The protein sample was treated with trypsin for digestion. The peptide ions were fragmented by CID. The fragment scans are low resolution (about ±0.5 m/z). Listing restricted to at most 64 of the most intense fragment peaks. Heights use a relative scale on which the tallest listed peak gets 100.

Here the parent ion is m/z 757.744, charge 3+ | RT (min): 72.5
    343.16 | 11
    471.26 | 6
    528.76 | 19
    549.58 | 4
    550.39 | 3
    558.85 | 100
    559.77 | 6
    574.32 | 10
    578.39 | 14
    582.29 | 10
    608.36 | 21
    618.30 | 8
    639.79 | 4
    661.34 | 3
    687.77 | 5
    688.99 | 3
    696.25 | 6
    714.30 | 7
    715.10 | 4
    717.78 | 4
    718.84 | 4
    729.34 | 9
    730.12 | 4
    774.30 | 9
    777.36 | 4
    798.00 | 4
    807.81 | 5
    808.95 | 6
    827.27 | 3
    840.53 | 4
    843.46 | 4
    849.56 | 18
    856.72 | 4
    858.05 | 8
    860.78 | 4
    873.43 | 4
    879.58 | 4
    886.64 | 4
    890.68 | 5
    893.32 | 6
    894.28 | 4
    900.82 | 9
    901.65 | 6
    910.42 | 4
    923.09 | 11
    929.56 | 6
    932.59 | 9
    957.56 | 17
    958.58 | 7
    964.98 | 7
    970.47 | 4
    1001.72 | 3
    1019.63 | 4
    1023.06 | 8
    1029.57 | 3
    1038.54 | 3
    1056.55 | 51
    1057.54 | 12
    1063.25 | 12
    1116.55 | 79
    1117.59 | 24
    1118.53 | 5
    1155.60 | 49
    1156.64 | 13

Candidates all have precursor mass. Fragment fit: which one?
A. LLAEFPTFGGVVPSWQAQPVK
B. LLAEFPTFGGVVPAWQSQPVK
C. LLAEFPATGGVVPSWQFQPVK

Option: C; peptide: LLAEFPATGGVVPSWQFQPVK.

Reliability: secure, 99%
Assigned peaks: [(558.85, "y9++"), (1116.55, "y9"), (1056.55, "b11"), (1155.60, "b12"), (1117.59, "y9 iso1"), (608.36, "y10++"), (528.76, "b11++"), (849.56, "y16++"), (957.56, "b10"), (578.39, "b12++"), (1156.64, "b12 iso1"), (1057.54, "b11 iso1"), (1063.25, "b20++"), (343.16, "y3"), (923.09, "y17++"), (574.32, "b5"), (932.59, "y7"), (900.82, "b17++"), (729.34, "y6-NH3"), (1023.06, "y19++"), (618.30, "y5"), (958.58, "b10 iso1"), (964.98, "b18++"), (471.26, "y4"), (1019.63, "y8"), (843.46, "b8"), (1038.54, "b11-H2O")]